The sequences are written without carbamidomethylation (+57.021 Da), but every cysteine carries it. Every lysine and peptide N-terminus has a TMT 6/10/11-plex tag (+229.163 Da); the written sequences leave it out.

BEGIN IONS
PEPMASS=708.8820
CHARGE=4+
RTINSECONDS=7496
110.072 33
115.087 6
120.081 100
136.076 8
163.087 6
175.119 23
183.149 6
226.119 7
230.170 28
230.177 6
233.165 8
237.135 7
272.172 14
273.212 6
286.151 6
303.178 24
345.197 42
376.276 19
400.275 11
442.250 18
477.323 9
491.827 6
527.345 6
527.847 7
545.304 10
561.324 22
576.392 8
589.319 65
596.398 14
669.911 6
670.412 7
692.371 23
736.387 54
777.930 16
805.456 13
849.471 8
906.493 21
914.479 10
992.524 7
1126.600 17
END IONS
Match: DPFFLGVSGEPR[Dimethyl]FPSHLFLEQR
How sure: strong, 85%
Close rivals: other [very weak, 15%]
PTMs: dimethylation on R12 | Molecular formula: C131[13C]4H199N32[15N]O34 | Precursor error: +1.0 ppm | Intensity explained: 77% | Protein: RNA-binding protein 33 (RBM33, Q96EV2) | Residues: 459-480 | Observed mass: 2831.499 Da | Residues the ladder does not order: S8-E10, P11-F13, P14-H16, L19-E20
Fragment assignments: 110.072 [Imm-H] | 120.081 [Imm-F] | 175.119 [y1] | 230.170 [cleaved tag] | 286.151 [y2-17] | 303.178 [y2] | 345.197 [b1] | 442.250 [b2] | 545.304 [y4] | 561.324 [a3] | 589.319 [b3] | 692.371 [y5] | 736.387 [b4] | 777.930 [y12^2] | 805.456 [y6] | 849.471 [b5] | 906.493 [b6] | 914.479 [y15^2] | 992.524 [y17^2] | 1126.600 [y9]

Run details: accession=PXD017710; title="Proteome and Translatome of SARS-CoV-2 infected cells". Species sampled: Homo sapiens. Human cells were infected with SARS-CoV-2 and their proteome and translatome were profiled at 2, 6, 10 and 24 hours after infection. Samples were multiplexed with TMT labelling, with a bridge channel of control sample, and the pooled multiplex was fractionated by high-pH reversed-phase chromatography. Digestion protease: trypsin. The peptide ions were fragmented by HCD; the mass spectrometer was Q Exactive HF.